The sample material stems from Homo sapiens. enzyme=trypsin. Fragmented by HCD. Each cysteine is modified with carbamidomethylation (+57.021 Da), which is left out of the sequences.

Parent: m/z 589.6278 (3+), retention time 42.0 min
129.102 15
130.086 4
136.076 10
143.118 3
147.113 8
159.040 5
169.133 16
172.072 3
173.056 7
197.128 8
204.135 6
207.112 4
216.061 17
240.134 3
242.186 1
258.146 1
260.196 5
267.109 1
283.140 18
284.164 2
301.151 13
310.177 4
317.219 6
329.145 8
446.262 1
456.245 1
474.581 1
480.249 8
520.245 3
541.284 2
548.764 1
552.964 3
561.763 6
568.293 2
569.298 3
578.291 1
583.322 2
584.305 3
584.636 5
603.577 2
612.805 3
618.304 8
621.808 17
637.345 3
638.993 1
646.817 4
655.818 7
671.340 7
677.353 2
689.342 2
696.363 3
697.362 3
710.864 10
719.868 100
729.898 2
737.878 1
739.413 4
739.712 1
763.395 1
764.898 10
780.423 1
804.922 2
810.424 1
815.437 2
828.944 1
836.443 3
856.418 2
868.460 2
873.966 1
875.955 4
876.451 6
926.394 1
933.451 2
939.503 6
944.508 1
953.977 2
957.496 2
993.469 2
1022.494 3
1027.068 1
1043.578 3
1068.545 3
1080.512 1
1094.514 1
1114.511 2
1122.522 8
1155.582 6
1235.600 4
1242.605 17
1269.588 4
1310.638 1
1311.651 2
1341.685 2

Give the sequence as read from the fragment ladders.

Neutral mass 1765.862 Da (precursor m/z 589.6278, 3+).

y ladder from the C-terminus, baseline water + proton = 19.018:
y1 147.113: +128.095 = K
y2 204.135: +57.022 = G
y3 317.219: +113.084 = L/I
y4 446.262: +129.043 = E
y5 583.322: +137.060 = H
y7 868.460: +285.138 = maybe E + R, or V + W; order not shown
y8 939.503: +71.043 = A
y9 1068.545: +129.042 = E
y10 1155.582: +87.037 = S
y11 1242.605: +87.023 = S
y12 1341.685: +99.080 = V
Gap from the last y ion to MH+: 425.18 = an unread stretch

From the N-terminus, the b series, with one proton (1.007) as its origin:
b1 159.040: +158.033 = D with the terminal +43.01
b2 216.061: +57.021 = G
b3 329.145: +113.084 = L/I

Joining the ladders at b 329.145 and y 1341.685: 97.05 = P

The steps fix [+43.0058]-DGLPVSSEA(285.138 Da)HELGK, where a mass stands for residues that they leave open. I and L are not distinguished.

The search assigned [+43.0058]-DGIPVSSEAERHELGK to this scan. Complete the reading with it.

285.138 Da is ER, whose residues add up to 285.144.
Whole peptide: calculated 1765.859 Da, measured 1765.862.

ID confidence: secure, 99%
Explained peaks: y1-H2O = 129.102 | y1-NH3 = 130.086 | y1 = 147.113 | b1 = 159.040 | internal-PV-CO = 169.133 | internal-PV = 197.128 | y2 = 204.135 | b2 = 216.061 | internal-HE = 267.109 | a3 = 301.151 | y3 = 317.219 | b3 = 329.145 | y4 = 446.262 | y13+++ = 480.249 | y10++ = 578.291 | y5 = 583.322 | y11-H2O++ = 612.805 | y11++ = 621.808 | y12++ = 671.340 | y13-H2O++ = 710.864 | y13++ = 719.868 | y15++ = 804.922 | y7 = 868.460 | y8 = 939.503 | y9 = 1068.545 | y10 = 1155.582 | y11 = 1242.605 | y12 = 1341.685